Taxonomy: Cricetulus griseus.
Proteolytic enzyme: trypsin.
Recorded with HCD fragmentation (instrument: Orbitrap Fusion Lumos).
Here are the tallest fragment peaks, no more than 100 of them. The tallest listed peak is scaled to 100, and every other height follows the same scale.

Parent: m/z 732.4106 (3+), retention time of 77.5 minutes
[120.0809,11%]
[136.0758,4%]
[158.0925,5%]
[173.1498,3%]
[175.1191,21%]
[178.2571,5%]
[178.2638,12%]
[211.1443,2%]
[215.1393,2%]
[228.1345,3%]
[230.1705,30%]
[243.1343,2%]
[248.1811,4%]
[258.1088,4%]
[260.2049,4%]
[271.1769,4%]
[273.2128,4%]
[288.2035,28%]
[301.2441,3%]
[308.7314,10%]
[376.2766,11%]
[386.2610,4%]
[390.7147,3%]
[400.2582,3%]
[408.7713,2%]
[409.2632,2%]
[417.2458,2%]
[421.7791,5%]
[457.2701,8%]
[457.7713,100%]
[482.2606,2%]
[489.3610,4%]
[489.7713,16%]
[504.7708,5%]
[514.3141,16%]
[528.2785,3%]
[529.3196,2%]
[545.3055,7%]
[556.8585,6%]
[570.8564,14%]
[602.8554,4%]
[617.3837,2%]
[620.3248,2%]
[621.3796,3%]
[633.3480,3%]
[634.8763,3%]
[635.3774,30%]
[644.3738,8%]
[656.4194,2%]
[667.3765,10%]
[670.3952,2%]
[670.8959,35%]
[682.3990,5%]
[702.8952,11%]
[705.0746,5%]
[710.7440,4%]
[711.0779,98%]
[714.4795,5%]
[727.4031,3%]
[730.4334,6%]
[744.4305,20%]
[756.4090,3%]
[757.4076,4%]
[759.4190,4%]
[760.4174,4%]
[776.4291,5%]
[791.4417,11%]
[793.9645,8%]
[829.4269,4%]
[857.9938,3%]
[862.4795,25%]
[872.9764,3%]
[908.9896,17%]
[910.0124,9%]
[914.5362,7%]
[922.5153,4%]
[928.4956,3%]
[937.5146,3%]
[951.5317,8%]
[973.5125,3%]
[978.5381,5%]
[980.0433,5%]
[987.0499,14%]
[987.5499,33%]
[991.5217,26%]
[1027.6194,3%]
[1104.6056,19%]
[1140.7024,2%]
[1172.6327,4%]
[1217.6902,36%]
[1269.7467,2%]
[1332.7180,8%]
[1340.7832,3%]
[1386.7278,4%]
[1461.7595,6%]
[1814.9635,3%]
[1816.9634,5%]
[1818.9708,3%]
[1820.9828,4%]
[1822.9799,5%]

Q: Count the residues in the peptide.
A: Its length is 14 residues.

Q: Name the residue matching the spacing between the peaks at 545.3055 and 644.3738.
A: Peak-to-peak difference 99.0683; matches valine (V), residue mass 99.0684.

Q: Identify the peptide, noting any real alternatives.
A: [TMT6plex]-M[Oxidation]K[TMT6plex]EDIIEAFVQELR
Estimated confidence: 0.99
Alternative assignments: none found

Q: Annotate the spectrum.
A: imm F (120.08) | y1-NH3 (158.09) | y1 (175.12) | intact tag (230.17) | y2-NH3 (271.18) | y2 (288.20) | y3 (417.25) | b4^2+ (489.77) | y4-NH3 (528.28) | y4 (545.31) | b6^2+ (602.86) | y5 (644.37) | b7^2+ (667.38) | b8^2+ (702.90) | prec-CH4SO^3+ (711.08) | b9^2+ (776.43) | y6 (791.44) | y7 (862.48) | y13^2+ (910.01) | b4-CH4SO (914.54) | y8-H2O (973.51) | b4 (978.54) | y8 (991.52) | b5-CH4SO (1027.62) | y9 (1104.61) | b6-CH4SO (1140.70) | y10 (1217.69) | b7-CH4SO (1269.75) | y11 (1332.72) | b8-CH4SO (1340.78) | y12 (1461.76)